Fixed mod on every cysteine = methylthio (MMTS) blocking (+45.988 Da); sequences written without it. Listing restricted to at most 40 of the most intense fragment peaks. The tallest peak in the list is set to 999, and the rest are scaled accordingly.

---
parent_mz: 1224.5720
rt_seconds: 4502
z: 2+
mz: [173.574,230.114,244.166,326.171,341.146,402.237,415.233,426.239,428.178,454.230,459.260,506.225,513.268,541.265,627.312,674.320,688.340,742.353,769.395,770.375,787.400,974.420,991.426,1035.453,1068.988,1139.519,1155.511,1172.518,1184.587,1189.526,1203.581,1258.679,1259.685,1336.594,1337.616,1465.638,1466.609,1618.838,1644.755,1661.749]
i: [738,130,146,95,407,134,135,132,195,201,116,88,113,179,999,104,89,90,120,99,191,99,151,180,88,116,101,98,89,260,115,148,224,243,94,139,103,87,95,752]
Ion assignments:
627.312  y6
1661.749  y16
341.146  int. PDQ
1189.526  y12
1336.594  y13
454.230  int. PDQL
428.178  int. SPDQ
787.400  b7
244.166  y2
1465.638  y14
415.233  y4
769.395  b7-H2O
674.320  b6
770.375  b7-NH3
974.420  y9
1172.518  y12-NH3
1644.755  y16-NH3
326.171  int. PVE
742.353  y7
Sequence: FVSPDQLPVEFGGTMTDPDGNPK (90%)
Monoisotopic mass: 2447.1315 Da; Mass error: -0.8 ppm; Matched intensity: 58%; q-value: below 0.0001; Source protein: SEC14-like protein 4 (Sec14l4, Q8R0F9); Position in protein: 231-253; Taxon: Mus musculus

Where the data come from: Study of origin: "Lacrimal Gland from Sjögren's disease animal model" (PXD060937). Biological source: Mus musculus. Sample details: material: lacrimal gland; strain: BALB/c; health: healthy control; time: 38 weeks of age; extract: urea lysate, S-Trap tryptic digest. Protease used: trypsin. Mass spectrometer: Orbitrap Fusion ETD. Fragmentation method: HCD.